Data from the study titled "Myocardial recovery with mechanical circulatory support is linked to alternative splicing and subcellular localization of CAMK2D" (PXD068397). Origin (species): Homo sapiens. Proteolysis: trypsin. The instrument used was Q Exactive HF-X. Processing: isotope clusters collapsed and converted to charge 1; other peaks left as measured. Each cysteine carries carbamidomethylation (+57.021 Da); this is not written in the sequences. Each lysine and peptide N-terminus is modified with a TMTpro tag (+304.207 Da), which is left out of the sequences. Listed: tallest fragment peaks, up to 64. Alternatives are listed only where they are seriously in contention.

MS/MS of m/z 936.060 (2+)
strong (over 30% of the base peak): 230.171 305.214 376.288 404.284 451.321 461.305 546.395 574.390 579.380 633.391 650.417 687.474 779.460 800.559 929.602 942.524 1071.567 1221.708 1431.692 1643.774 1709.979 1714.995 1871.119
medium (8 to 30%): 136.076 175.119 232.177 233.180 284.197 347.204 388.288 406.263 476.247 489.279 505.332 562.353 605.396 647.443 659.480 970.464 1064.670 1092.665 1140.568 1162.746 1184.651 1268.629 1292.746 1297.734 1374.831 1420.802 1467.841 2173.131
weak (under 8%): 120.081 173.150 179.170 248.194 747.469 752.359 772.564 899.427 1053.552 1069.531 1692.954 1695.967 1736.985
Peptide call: VGLLLEYEAQK
Confidence: very strong
Chemical formula: C74[13C]14H145N15[15N]4O24 | Calculated monoisotopic mass: 1870.1061 Da | Cleavages seen: 10 of 10 | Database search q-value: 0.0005 | Source protein: SPRY domain-containing protein 4 (SPRYD4, Q8WW59) | Position in protein: 151-161 | Measured neutral mass: 1870.105 Da
Ion assignments:
451.321,y1
579.380,y2
650.417,y3
779.460,y4
942.524,y5
1071.567,y6
1184.651,y7
1297.734,y8
1467.841,y10
404.284,b1
461.305,b2
574.390,b3
687.474,b4
800.559,b5
929.602,b6
1092.665,b7
1221.708,b8
1292.746,b9
1420.802,b10
562.353,y2-NH3
633.391,y3-NH3
1053.552,y6-H2O
376.288,a1
546.395,a3
659.480,a4
772.564,a5
1064.670,a7
1871.119,prec
284.197,internal GLL
136.076,imm Y
305.214,tag ion